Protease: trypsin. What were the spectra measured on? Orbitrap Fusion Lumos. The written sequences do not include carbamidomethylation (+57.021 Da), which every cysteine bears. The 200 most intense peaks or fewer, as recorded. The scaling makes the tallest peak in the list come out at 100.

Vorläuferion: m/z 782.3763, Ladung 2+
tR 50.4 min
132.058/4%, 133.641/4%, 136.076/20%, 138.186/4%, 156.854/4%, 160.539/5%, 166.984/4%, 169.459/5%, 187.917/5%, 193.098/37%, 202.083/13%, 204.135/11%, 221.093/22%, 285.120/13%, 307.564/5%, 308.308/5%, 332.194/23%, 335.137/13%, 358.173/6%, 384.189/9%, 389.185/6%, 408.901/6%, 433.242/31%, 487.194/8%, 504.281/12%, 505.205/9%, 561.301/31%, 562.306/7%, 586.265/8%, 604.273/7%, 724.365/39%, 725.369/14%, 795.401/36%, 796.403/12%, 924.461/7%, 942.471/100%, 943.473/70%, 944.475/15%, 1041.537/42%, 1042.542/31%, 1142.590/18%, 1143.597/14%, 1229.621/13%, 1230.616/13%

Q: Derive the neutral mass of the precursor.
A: Multiplying (m/z − 1.00728) by 2 gives a neutral mass of 1562.738 Da.

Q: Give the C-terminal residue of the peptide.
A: Lysine (K)

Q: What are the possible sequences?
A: GYNSTVFAYGATGAGK
Assignment confidence: confident

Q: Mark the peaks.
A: 136.076 is imm(Y) | 193.098 is a2 | 202.083 is internal-NS | 204.135 is y2 | 221.093 is b2 | 332.194 is y4 | 335.137 is b3 | 433.242 is y5 | 504.281 is y6 | 505.205 is b5-18 | 561.301 is y7 | 562.306 is y7 13C | 604.273 is b6-18 | 724.365 is y8 | 725.369 is y8 13C | 795.401 is y9 | 796.403 is y9 13C | 924.461 is y10-18 | 942.471 is y10 | 943.473 is y10 13C | 944.475 is y10 13C2 | 1041.537 is y11 | 1042.542 is y11 13C | 1142.590 is y12 | 1143.597 is y12 13C | 1229.621 is y13 | 1230.616 is y13 13C

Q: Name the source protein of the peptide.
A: Kinesin-like protein KIN-8B (PBANKA_0202700, A0A509AB64), residues 863 to 878.

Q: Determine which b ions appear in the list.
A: b2 and b3.

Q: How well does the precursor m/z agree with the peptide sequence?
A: With a calculated m/z of 782.3755, the error comes to +1.0 ppm.